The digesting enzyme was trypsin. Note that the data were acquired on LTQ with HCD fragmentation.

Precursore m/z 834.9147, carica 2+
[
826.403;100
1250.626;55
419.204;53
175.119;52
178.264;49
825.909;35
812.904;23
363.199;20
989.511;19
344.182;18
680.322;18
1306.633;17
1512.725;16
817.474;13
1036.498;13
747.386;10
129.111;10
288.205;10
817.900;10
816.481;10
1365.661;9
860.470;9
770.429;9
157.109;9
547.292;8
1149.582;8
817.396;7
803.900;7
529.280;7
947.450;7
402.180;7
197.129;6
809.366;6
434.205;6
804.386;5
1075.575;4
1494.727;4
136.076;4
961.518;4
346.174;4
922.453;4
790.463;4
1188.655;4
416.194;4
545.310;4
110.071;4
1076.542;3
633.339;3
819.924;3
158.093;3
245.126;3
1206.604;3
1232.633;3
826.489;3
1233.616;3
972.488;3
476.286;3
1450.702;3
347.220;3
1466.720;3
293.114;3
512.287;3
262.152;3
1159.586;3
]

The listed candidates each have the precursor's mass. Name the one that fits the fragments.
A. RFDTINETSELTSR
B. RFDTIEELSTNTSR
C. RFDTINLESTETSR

It is C, RFDTINLESTETSR. b and y ions with a match: 15 for A, 12 for B and 19 for C.

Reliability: 0.99
What each peak is: 175.12 y1, 262.15 y2, 363.20 y3, 680.32 y6, 809.37 y7, 922.45 y8, 1036.50 y9, 1149.58 y10, 1250.63 y11, 1365.66 y12, 1512.73 y13, 419.20 b3, 633.34 b5, 747.39 b6, 860.47 b7, 989.51 b8, 1076.54 b9, 1306.63 b11, 1494.73 b13, 157.11 y1-H2O, 158.09 y1-NH3, 245.13 y2-NH3, 346.17 y3-NH3, 1232.63 y11-H2O, 1233.62 y11-NH3, 402.18 b3-NH3, 972.49 b8-NH3, 1159.59 b10-H2O, 961.52 a8, 1466.72 a13, 825.91 precursor-H2O^2, 826.40 precursor-NH3^2